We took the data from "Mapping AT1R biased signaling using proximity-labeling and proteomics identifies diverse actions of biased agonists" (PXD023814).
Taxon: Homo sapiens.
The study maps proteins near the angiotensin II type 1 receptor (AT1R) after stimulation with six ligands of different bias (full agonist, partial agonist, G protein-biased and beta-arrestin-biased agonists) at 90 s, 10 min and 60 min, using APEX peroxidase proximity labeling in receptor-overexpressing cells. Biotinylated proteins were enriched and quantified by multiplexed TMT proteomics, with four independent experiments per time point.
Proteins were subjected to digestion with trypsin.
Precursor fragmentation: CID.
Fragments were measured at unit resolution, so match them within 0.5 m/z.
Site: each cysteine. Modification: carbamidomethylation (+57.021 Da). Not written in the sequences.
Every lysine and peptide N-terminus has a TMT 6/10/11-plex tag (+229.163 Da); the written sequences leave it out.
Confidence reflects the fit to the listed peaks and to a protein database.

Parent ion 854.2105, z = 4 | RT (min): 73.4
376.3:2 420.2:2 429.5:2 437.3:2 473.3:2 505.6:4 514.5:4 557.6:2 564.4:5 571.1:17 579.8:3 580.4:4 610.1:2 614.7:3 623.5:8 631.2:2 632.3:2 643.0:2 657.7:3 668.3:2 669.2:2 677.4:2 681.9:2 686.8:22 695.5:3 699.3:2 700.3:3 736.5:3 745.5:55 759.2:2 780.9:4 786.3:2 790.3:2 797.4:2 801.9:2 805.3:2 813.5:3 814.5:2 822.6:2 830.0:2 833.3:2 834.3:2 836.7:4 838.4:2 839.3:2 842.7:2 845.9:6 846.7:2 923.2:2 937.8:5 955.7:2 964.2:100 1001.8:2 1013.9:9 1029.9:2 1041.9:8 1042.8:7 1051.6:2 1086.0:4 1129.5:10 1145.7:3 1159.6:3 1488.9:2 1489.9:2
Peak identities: y11^2+ or b10-18^2+ = 571.1 | b11^2+ = 623.5 | b5 = 699.3 | y15^2+ = 745.5 | y16^2+ = 801.9 | y8 = 813.5 | y8 isotope = 814.5 | y21^2+ = 1041.9 | b14 = 1488.9 | y15 = 1489.9
Possible sequences:
1. GQGQVSASTISSGVPPELPGPPTNLGISNIGPR (confidence 90%)
Mods: only the fixed ones; Chemical formula: C145[13C]4H246N41[15N]O49; Monoisotopic mass: 3412.8153 Da; Error: -0.7 ppm; Matched intensity: 27%; Bond coverage: 7 of 32; Residues whose order the peaks leave open: G1-V5, S6-S11, G13-V14, P15-E17, P19-L25, G26-R33